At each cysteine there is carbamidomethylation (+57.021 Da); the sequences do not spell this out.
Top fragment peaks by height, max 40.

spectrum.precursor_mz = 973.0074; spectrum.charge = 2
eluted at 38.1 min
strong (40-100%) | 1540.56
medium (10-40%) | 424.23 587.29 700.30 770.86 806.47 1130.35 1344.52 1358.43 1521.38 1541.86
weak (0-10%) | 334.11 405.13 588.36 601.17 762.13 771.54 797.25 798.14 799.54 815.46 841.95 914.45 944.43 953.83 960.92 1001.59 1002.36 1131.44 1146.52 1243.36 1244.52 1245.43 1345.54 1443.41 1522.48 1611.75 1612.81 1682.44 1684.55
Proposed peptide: VYAAPVTIESDVLYYNK
Certainty: secure, 99%
Could also be: none
Formula: C91H137N19O28
Theoretical neutral mass: 1943.9880 Da
Explained intensity: 80%
Bonds covered: 13 of 16
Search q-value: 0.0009
Organism: Lactiplantibacillus plantarum
Residues whose order the peaks leave open: V1-Y2, P5-V6, N16-K17
Fragment matches: 424.23: y3 | 587.29: y4 | 700.30: y5 | 799.54: y6 | 914.45: y7 | 1001.59: y8 | 1130.35: y9 | 1243.36: y10 | 1344.52: y11 | 1540.56: y13 | 770.86: y13²⁺ | 1611.75: y14 | 806.47: y14²⁺ | 841.95: y15²⁺ | 334.11: b3 | 405.13: b4 | 601.17: b6 | 815.46: b8 | 944.43: b9 | 1146.52: b11 | 1245.43: b12 | 1358.43: b13 | 1684.55: b15 | 588.36: y4 isotope | 1131.44: y9 isotope | 1244.52: y10 isotope | 1345.54: y11 isotope | 1612.81: y14 isotope

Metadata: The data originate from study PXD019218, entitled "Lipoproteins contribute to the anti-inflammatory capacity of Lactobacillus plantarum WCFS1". The sample was prepared from Lactiplantibacillus plantarum WCFS1. Lactobacillus plantarum WCFS1 wild type and its lgt (prolipoprotein diacylglyceryl transferase) deletion mutant were compared by proteomics of culture supernatant proteins. The aim was to see how loss of lipoprotein acylation changes the secreted proteins, including release of lipoproteins. Experimental condition: strain: WCFS1; material: culture supernatant proteins; medium: chemically defined medium; extract: TCA precipitation, SDS-PAGE gel slices; genotype: lgt deletion mutant; fraction: gel slice 5. Cleaved with trypsin. The instrument in this experiment was LTQ Orbitrap; ions were fragmented by CID. MS2 resolution: low (0.5 m/z tolerance).